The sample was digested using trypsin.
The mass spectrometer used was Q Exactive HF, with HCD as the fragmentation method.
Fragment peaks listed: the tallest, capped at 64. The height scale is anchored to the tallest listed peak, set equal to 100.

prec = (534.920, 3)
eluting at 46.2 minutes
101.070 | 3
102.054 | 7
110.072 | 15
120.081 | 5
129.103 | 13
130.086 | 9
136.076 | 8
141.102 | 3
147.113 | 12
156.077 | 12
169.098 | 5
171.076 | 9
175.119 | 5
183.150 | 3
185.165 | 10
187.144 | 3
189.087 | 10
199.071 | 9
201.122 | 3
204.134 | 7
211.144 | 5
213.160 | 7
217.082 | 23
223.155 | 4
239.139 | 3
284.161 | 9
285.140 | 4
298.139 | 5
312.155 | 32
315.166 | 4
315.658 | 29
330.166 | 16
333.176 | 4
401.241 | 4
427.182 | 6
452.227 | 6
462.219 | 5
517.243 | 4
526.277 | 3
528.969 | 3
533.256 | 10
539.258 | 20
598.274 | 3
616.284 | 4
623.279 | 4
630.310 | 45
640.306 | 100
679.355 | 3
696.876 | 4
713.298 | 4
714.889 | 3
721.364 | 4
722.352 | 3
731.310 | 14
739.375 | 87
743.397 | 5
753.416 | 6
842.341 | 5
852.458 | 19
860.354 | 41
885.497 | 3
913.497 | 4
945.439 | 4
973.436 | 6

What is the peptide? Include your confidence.
ERWGSN[+0.9840]ELPAEEGK (confidence 0.99)

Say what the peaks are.
y1 = 147.113, y2 = 204.134, y3 = 333.176, y4 = 462.219, y5 = 533.256, y6 = 630.310, y6 2+ = 315.658, y7 = 743.397, b5 = 616.284, b6 = 731.310, b7 = 860.354, b8 = 973.436, y1-H2O = 129.103, y1-NH3 = 130.086, y3-H2O = 315.166, b5-H2O = 598.274, b6-H2O = 713.298, b7-H2O = 842.341, a1 = 102.054, a8 = 945.439, internal PAE = 298.139, internal PAEE = 427.182

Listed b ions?
b5, b6, b7 and b8.